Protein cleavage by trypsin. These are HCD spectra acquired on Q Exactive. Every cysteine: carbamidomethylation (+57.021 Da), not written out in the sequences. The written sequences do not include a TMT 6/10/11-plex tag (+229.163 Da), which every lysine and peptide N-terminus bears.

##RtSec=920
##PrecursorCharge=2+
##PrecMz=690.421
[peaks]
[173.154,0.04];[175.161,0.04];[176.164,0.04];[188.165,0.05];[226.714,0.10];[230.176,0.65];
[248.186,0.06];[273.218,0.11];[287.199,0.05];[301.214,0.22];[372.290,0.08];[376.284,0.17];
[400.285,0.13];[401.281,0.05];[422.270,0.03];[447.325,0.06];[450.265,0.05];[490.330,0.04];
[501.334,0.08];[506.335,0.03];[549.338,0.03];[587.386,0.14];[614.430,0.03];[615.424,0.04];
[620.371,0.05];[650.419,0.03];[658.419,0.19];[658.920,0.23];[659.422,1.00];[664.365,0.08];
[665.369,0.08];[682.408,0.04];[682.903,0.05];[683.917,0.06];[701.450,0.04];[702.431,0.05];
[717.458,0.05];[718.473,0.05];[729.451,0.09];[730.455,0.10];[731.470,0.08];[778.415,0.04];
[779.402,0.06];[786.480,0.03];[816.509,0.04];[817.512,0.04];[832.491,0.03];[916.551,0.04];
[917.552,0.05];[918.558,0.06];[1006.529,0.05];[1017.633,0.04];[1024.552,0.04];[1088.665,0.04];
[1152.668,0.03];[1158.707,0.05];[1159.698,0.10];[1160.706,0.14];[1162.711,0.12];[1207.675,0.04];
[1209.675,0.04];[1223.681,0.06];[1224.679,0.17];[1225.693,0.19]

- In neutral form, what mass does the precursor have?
  Take the m/z, subtract 1.00728, multiply what remains by 2, and you get 1378.827 Da.

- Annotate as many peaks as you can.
  376.28 [y1+], 447.33 [y2+], 301.21 [b1+], 400.29 [b2+], 501.33 [b3+], 729.45 [b5+], 786.48 [b6+], 587.39 [y4-CH4SO+], 916.55 [y7-CH4SO+], 273.22 [a1+], 372.29 [a2+], 701.45 [a5+], 658.42 [p-CH4SO++], 230.18 [whole tag], 401.28 [b2+ isotope], 658.92 [p-CH4SO++ isotope]

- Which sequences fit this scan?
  {"AVTLDGM[Oxidation]AK": "near certain, 99%"}

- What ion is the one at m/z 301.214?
  It is b1+ at m/z 301.214: the first residue (A), charge 1+.

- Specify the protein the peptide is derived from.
  Chloroplast stem-loop binding protein of 41 kDa a, chloroplastic (CSP41A, Q9LYA9), residues 305 to 313; it is shared, with other genes numbering 4.

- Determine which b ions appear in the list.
  b1, b2, b3, b5 and b6.